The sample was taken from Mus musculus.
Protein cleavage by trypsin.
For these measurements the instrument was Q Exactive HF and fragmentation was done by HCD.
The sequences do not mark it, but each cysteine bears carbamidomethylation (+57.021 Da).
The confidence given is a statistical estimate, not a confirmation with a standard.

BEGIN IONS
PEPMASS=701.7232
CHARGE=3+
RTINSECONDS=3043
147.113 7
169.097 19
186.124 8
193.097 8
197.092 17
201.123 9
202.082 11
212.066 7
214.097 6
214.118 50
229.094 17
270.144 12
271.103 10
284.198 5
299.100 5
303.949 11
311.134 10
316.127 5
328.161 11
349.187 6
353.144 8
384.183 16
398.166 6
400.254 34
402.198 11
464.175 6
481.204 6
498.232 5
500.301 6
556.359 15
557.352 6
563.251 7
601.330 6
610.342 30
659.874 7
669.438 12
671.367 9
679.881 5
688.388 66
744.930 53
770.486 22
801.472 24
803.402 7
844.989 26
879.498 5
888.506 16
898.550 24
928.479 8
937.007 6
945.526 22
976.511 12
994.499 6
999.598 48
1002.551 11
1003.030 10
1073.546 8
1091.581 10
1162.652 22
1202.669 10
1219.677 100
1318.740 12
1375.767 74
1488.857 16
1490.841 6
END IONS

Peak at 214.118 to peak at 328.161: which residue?
The gap comes to 114.043. The residue that fits is asparagine (N), residue mass 114.043.

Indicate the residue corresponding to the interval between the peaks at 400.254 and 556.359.
For a gap of 156.105, the match is arginine (R), with residue mass 156.101.

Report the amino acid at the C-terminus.
K (lysine).

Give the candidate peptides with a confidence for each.
VNNSSLIGVGYTQTLRPGVK (99%)

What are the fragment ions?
{"y1": 147.113, "a2": 186.124, "b2-NH3": 197.092, "SL internal": 201.123, "NS internal": 202.082, "b2": 214.118, "NN internal": 229.094, "LIG internal": 284.198, "b3-NH3": 311.134, "NNS internal": 316.127, "b3": 328.161, "b4-NH3": 398.166, "y4": 400.254, "NSSL internal": 402.198, "y9++": 500.301, "y5": 556.359, "y11-H2O++": 601.330, "y11++": 610.342, "y12++": 659.874, "y6": 669.438, "y13-NH3++": 679.881, "y13++": 688.388, "y14++": 744.930, "y7": 770.486, "y15++": 801.472, "y16++": 844.989, "y17-H2O++": 879.498, "y17++": 888.506, "y8": 898.550, "y18-NH3++": 937.007, "y18++": 945.526, "y9": 999.598, "y19++": 1002.551, "y10": 1162.652, "y11-NH3": 1202.669, "y11": 1219.677, "y12": 1318.740, "y13": 1375.767, "y14": 1488.857}